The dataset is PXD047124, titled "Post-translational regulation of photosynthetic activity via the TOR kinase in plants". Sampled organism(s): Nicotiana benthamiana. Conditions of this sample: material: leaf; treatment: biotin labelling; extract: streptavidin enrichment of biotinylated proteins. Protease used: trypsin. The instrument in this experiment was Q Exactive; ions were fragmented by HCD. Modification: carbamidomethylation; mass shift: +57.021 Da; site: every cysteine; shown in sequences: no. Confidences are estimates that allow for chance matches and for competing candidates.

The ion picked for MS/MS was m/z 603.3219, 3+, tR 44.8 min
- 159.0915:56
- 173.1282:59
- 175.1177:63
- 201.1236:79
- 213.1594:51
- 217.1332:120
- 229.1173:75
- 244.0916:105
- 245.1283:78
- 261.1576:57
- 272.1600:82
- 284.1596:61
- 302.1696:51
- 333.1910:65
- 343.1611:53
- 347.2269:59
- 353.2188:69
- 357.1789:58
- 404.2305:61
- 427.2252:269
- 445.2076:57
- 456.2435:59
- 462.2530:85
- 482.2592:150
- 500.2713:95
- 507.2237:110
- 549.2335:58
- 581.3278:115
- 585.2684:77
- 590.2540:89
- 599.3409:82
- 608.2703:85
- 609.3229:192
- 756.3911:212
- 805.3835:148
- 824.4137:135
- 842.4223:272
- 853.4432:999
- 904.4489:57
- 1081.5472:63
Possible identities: {"LGTVEVQDLPFFDTVK": "possible, 50%", "IGTVEVQDLPFFDTVK": "possible, 50%"}
These differ only by I and L, which have the same mass.
Annotation (first sequence):
m/z 347.2269: y3
m/z 462.2530: y4
m/z 609.3229: y5
m/z 756.3911: y6
m/z 853.4432: y7
m/z 427.2252: y7^2
m/z 1081.5472: y9
m/z 272.1600: b3
m/z 500.2713: b5
m/z 599.3409: b6
m/z 842.4223: b8
m/z 353.2188: b4-H2O
m/z 482.2592: b5-H2O
m/z 581.3278: b6-H2O
m/z 824.4137: b8-H2O
m/z 173.1282: int(TV-CO)
m/z 201.1236: int(TV)
m/z 217.1332: int(PF-CO)
m/z 229.1173: int(VE)
m/z 244.0916: int(QD)
m/z 245.1283: int(PF)
m/z 343.1611: int(VQD)
m/z 357.1789: int(EVQ)
m/z 456.2435: int(VEVQ)
m/z 507.2237: int(PFFD)
m/z 608.2703: int(PFFDT)